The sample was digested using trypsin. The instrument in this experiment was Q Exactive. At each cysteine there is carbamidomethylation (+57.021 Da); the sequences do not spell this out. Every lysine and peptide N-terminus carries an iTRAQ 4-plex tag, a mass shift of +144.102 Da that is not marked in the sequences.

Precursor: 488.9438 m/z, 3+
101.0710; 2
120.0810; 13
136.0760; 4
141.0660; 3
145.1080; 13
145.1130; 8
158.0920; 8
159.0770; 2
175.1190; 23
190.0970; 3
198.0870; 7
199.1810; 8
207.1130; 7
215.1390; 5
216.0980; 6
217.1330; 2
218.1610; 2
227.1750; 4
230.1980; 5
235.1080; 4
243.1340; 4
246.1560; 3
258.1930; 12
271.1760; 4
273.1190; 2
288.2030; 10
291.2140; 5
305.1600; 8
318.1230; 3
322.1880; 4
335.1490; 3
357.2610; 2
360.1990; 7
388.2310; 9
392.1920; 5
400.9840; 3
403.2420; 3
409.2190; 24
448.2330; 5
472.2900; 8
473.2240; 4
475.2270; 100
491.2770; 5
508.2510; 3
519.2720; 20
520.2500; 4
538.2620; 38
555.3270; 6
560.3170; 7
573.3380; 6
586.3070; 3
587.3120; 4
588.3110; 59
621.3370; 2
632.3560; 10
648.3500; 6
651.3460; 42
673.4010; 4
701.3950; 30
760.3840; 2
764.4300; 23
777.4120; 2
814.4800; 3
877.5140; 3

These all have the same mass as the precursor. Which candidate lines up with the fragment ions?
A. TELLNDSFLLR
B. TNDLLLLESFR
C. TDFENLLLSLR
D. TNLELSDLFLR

Final answer: B, TNDLLLLESFR. Matched b and y ions stand at 3 for A, 13 for B, 4 for C and 4 for D.

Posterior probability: 0.99
Fragment ions: 120.0810 imm F, 145.1080 tag ion, 158.0920 y1-NH3+, 175.1190 y1+, 199.1810 int(LL-CO), 207.1130 int(SF-CO), 215.1390 int(LE-CO), 218.1610 a1+, 227.1750 int(LL), 235.1080 int(SF), 243.1340 int(LE), 246.1560 b1+, 305.1600 y2-NH3+, 322.1880 y2+, 360.1990 b2+, 392.1920 y3-NH3+, 409.2190 y3+, 475.2270 b3+, 520.2500 y4-H2O+, 538.2620 y4+, 560.3170 a4+, 588.3110 b4+, 651.3460 y5+, 673.4010 a5+, 701.3950 b5+, 764.4300 y6+, 814.4800 b6+, 877.5140 y7+